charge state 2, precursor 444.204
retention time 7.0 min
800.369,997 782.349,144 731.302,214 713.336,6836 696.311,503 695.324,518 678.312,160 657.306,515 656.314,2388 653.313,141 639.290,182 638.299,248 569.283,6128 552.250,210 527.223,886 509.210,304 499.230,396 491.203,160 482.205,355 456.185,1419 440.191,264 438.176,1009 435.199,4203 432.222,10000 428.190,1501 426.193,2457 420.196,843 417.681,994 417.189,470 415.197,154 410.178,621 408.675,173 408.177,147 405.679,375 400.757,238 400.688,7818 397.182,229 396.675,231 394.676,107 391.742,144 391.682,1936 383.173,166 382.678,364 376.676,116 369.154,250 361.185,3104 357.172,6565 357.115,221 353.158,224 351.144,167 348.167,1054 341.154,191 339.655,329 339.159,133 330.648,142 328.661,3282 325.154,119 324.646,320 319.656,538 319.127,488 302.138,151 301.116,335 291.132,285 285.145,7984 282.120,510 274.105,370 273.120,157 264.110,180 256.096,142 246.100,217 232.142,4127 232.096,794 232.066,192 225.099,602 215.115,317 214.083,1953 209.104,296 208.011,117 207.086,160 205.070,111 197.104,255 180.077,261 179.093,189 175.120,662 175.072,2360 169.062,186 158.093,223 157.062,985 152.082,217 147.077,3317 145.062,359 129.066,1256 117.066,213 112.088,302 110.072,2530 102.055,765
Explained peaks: 175.120 y1 +R; 232.142 y2 +G; 361.185 y3 +E; 432.222 y4 +A; 569.283 y5 +H; 285.145 y5++; 656.314 y6 +S; 328.661 y6++; 713.336 y7 +G; 357.172 y7++; 800.369 y8 +S; 400.688 y8++; 175.072 b2 +SS; 232.096 b3 +G; 319.127 b4 +S; 456.185 b5 +H; 527.223 b6 +A; 158.093 y1-NH3; 215.115 y2-NH3; 415.197 y4-NH3; 552.250 y5-NH3; 638.299 y6-H2O; 639.290 y6-NH3; 319.656 y6-H2O++; 695.324 y7-H2O; 696.311 y7-NH3; 348.167 y7-H2O++; 391.682 y8-H2O++; 157.062 b2-H2O; 214.083 b3-H2O; 301.116 b4-H2O; 438.176 b5-H2O; 509.210 b6-H2O; 147.077 a2; 291.132 a4; 428.190 a5; 499.230 a6; 435.199 parent-H2O++; 117.066 internal SG-CO; 145.062 internal SG; 197.104 internal SH-CO; 209.104 internal HA; 225.099 internal SH; 264.110 internal GSH-H2O; 282.120 internal GSH; 353.158 internal GSHA; 369.154 internal SGSH; 102.055 immonium E; 110.072 immonium H; 112.088 immonium R-NH3
Top hit: SSGSHAEGR (99%)
PTMs: none; Explained intensity: 86%; Cleavages seen: 8 of 8; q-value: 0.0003; Protein: Adenylyl-sulfate reductase subunit alpha (aprA, A0A4P6HRV0); Residues: 472-480

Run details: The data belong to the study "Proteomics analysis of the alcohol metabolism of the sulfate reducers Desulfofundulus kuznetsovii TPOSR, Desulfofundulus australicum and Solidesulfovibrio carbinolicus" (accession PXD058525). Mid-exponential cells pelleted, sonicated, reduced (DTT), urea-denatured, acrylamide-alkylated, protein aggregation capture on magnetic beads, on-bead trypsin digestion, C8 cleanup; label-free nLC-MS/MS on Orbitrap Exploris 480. Proteolysis was carried out with trypsin. Instrument: Orbitrap Exploris 480; fragmentation: HCD.